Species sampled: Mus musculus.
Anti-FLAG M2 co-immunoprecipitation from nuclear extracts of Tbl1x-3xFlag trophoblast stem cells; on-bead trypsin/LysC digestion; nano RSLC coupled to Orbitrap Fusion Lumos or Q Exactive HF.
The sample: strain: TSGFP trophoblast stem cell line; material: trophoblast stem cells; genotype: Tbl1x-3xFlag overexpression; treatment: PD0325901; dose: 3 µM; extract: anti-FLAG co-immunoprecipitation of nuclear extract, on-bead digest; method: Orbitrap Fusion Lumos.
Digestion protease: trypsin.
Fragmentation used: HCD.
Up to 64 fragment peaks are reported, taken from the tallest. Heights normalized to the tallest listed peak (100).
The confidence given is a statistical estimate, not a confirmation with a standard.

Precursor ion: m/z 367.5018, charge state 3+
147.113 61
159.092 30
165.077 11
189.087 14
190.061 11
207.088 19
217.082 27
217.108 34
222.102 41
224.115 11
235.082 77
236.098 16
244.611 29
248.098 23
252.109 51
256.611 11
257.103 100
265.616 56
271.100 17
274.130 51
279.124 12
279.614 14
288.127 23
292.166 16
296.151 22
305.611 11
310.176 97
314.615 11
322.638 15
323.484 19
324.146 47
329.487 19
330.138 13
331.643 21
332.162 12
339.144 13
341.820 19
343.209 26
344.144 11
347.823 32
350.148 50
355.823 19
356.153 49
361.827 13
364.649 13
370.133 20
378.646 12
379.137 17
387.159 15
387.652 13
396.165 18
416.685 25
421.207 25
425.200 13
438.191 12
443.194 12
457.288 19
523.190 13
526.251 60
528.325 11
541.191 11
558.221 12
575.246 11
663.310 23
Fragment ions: 147.113 = y1+ | 310.176 = y2+ | 526.251 = y4+ | 663.310 = y5+ | 332.162 = y5++ | 425.200 = y6++ | 329.487 = y7+++ | 252.109 = b2+ | 438.191 = b3+ | 575.246 = b4+ | 288.127 = b4++ | 331.643 = b5++ | 396.165 = b6++ | 292.166 = y2-H2O+ | 421.207 = y3-H2O+ | 416.685 = y6-NH3++ | 235.082 = b2-NH3+ | 558.221 = b4-NH3+ | 279.124 = b4-H2O++ | 279.614 = b4-NH3++ | 322.638 = b5-H2O++ | 387.159 = b6-H2O++ | 387.652 = b6-NH3++ | 224.115 = a2+ | 361.827 = p-NH3+++ | 189.087 = internal SE-CO | 217.082 = internal SE | 296.151 = internal HW-CO | 324.146 = internal HW | 159.092 = Imm-W
Match: NHWHSEYK
Confidence: very strong
Mods: none
Molecular formula: C50H65N15O14
Monoisotopic mass: 1099.4835 Da
Precursor error: +0.0 ppm
Share of listed intensity explained: 50%
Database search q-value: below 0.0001
From protein: MORC family CW-type zinc finger protein 4 (Morc4, Q8BMD7)
Protein positions: 792-799
Species: Mus musculus
Residues whose order the peaks leave open: none